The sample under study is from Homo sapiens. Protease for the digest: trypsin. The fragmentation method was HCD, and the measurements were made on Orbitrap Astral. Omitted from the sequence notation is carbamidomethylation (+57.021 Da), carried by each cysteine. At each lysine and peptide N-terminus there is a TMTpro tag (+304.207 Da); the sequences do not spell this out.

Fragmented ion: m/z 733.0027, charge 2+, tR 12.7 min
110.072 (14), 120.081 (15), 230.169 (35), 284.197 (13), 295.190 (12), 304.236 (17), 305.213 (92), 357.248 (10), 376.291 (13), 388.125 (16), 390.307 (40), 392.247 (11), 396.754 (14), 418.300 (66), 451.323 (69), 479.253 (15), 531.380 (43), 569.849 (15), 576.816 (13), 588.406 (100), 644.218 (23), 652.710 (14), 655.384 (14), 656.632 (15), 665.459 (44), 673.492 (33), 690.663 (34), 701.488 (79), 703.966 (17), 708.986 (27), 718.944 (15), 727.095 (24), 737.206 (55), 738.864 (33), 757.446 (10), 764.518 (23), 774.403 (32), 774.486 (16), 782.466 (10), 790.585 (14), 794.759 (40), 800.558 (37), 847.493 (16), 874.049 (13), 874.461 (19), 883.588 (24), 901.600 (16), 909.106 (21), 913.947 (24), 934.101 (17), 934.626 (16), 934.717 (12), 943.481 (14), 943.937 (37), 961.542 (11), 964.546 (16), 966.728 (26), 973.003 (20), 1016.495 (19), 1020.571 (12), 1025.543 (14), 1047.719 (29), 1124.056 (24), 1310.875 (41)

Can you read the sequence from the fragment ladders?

Precursor record: m/z 733.0027 | charge 2+ | neutral mass 1463.991 Da.

y fragments, read from the C-terminus, starting with one water and one proton (19.018):
y1 451.323: +432.305 = K(+304.21)
y3 665.459: +214.136 = a gap consistent with L/I + T
y4 764.518: +99.059 = V
y6 934.626: +170.108 = a gap consistent with A + V, or G + L/I
y7 1047.719: +113.093 = L/I
Between the last y ion and the whole peptide (MH+): 417.28 = L/I with the terminal +304.21

Take a proton (1.007) as the start and read the b series from the N-terminus:
b1 418.300: +417.293 = L/I with the terminal +304.21
b2 531.380: +113.080 = L/I
b3 588.406: +57.026 = G
b4 701.488: +113.082 = L/I
b5 800.558: +99.070 = V
b6 901.600: +101.042 = T
End of the b ladder to MH+ - H2O: 545.39 = a gap consistent with K(+304.21) + L/I

Joining the ladders at b 901.600 and y 451.323: 113.08 = L/I

So the match is LIGIVTLK, and its mass works out to 1463.994 Da. These steps cannot tell L from I.

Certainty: 99%
Fragment annotation: [(451.32, "y(1)"), (665.46, "y(3)"), (764.52, "y(4)"), (934.63, "y(6)"), (1047.72, "y(7)"), (418.30, "b(1)"), (531.38, "b(2)"), (588.41, "b(3)"), (701.49, "b(4)"), (800.56, "b(5)"), (901.60, "b(6)"), (883.59, "b(6)-H2O"), (390.31, "a(1)"), (673.49, "a(4)"), (284.20, "internal IGI"), (305.21, "whole tag")]